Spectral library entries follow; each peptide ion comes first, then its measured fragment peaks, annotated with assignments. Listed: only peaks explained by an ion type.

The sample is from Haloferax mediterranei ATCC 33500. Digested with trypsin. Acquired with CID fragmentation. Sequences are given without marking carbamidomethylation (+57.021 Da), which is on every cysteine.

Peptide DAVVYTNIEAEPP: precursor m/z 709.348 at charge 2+
70.064 71 imm P
72.078 17 imm V
86.095 32 imm L/I
88.038 26 a1
116.070 68 y1
159.074 27 a2
213.123 999 y2
286.140 49 b3
324.159 13 y3-18
385.204 93 b4
853.380 16 y8-17
859.419 35 b8-17
876.439 64 b8
1005.485 20 b9
1114.547 15 y10-18
1205.583 25 b11
Confidence: 0.99

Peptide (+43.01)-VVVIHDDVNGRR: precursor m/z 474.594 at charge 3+
72.080 999 imm V
110.072 193 imm H
115.087 583 a1
143.080 649 b1
175.117 222 y1
214.154 65 a2
242.149 449 b2
341.213 208 b3
394.211 700 y10^3
416.215 110 y7^2
449.283 65 internal VVIH
468.915 197 prec-17^3
476.218 97 y8-17^2
484.735 274 y8^2
541.277 315 y9^2
590.812 748 y10^2
601.353 143 y5
631.348 90 y11-18^2
631.840 67 y11-17^2
640.340 558 y11^2
Confidence: 0.85

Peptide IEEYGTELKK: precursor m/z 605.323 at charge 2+
84.080 191 imm K-17
86.095 999 imm L/I
129.102 49 y1-18
147.115 141 y1
243.133 808 b2
372.182 302 b3
475.246 269 y8-18^2
540.271 131 y9-17^2
618.385 72 y5
675.403 272 y6
693.314 39 b6
804.343 91 b7-18
838.467 191 y7
839.467 194 y7 iso1
949.490 195 y8-18
967.511 354 y8
1096.557 226 y9
Confidence: 0.99

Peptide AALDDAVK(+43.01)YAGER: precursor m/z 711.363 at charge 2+
86.095 758 imm L/I
115.087 205 a2
143.082 883 b2
175.118 230 y1
344.153 202 y3-17
371.193 283 b4
432.219 304 y4
526.261 180 y9^2
595.282 999 y5
638.314 230 b7-18
702.355 472 prec-18^2
749.358 173 y6-17
766.378 406 y6
1149.525 238 y10-17
Confidence: 0.90